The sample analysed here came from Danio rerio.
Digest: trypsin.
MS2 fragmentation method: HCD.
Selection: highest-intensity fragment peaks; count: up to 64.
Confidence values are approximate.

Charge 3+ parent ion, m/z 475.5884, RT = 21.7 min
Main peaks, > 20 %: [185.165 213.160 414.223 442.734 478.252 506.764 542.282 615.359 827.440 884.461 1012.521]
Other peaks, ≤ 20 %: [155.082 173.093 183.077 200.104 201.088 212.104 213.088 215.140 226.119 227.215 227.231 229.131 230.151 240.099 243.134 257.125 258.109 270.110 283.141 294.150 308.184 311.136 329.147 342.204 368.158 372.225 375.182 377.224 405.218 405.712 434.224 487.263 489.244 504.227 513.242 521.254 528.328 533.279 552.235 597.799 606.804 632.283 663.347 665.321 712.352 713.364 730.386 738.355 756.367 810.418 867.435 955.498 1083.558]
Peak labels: internal GP 155.082 | internal EA-CO 173.093 | internal EA-H2O 183.077 | a2 185.165 | internal AGA 200.104 | internal EA 201.088 | internal PD 213.088 | b2 213.160 | internal LE-CO 215.140 | internal PQ 226.119 | internal EAG-H2O 240.099 | internal LE 243.134 | internal AGAG 257.125 | internal EAG 258.109 | internal GPD 270.110 | internal GAGP 283.141 | y5++ 308.184 | internal EAGA 329.147 | b3 342.204 | y3 372.225 | y7-H2O++ 405.218 | y7-NH3++ 405.712 | y7++ 414.223 | y8-NH3++ 434.224 | y8++ 442.734 | y9++ 478.252 | y10++ 506.764 | y4 528.328 | y11-H2O++ 533.279 | y11++ 542.282 | y12-H2O++ 597.799 | y12++ 606.804 | y5 615.359 | y13++ 663.347 | y6-NH3 713.364 | y6 730.386 | y7-NH3 810.418 | y7 827.440 | y8-NH3 867.435 | y8 884.461 | y9 955.498 | y10 1012.521 | y11 1083.558
Hits:
1. VLEAGAGPDSRPQK | high, 99%
Mods: none; Chemical formula: C60H101N19O21; Mass error: +1.0 ppm; Backbone bonds with an ion: 11 of 13; From protein: peptidylprolyl isomerase (fkbp8, Q6P3J6); Species: Danio rerio; Order not shown by the fragments: P12-K14